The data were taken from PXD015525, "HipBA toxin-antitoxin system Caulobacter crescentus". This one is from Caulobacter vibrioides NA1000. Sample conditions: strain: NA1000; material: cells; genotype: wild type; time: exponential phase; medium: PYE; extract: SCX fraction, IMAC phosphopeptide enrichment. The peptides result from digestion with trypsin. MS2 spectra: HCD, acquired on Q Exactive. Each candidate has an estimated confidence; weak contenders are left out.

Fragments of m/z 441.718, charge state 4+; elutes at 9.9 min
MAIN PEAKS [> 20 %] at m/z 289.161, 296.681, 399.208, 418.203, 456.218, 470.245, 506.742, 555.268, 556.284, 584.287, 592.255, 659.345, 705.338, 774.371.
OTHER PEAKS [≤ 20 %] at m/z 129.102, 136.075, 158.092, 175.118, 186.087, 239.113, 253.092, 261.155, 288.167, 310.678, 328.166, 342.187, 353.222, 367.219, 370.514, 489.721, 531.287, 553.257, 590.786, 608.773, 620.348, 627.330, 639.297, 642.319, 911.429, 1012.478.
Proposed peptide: RQGGANAPTHDQIENR
Probability correct: 99%
PTMs: none
Calculated mass: 1762.8459 Da
Bonds covered: 13 of 15
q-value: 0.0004
From protein: Parvulin-like PPIase (CCNA_01759, A0A0H3C8Y4)
Taxon: Caulobacter vibrioides
Residues the ladder does not order: R1-G3
Peak annotations: y1-NH3 158.092; y1 175.118; int QG 186.087; int TH 239.113; int HD 253.092; y2 289.161; b7^2+ 328.166; b3 342.187; y9^3+ 370.514; b4 399.208; y3 418.203; y7^2+ 456.218; b5 470.245; y8^2+ 506.742; y4 531.287; b11^2+ 553.257; y9^2+ 555.268; b6 584.287; y10^2+ 590.786; b12-NH3^2+ 608.773; y11-NH3^2+ 639.297; y5-NH3 642.319; y5 659.345; y6 774.371; y7 911.429; y8 1012.478